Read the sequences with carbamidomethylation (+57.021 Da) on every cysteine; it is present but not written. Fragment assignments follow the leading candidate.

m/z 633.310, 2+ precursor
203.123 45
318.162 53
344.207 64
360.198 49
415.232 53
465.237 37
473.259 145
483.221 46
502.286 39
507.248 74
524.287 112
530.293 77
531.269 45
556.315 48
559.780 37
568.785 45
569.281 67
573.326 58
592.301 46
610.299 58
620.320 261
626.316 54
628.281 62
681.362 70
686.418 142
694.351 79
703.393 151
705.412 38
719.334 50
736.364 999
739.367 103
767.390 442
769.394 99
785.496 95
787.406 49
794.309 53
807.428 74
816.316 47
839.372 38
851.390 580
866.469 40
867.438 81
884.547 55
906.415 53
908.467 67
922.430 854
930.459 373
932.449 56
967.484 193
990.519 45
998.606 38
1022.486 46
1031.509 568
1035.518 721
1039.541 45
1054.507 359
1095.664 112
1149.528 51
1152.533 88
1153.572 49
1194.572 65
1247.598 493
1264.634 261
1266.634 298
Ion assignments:
203.123 → a2
344.207 → b3
415.232 → b4
507.248 → y4-NH3
524.287 → y4
719.334 → y6-NH3
736.364 → y6
851.390 → y7
922.430 → y8
1035.518 → y9
Peptide matches: {"MVIADPDTFTR": "probable"}
Modifications: none
Elemental formula: C55H88N14O18S
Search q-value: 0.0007

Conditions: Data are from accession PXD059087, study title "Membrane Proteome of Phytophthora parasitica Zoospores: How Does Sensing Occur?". The sample derives from Phytophthora nicotianae. Conditions of this sample: material: zoospore flagella membrane fraction; time: zoospore stage; medium: V8 liquid medium, then 2% water agar for 7 days, zoospores released in water; extract: membrane-enriched (Mem-PER), SDS-PAGE gel band in-gel tryptic digest. The peptides result from digestion with trypsin. MS used: timsTOF Pro.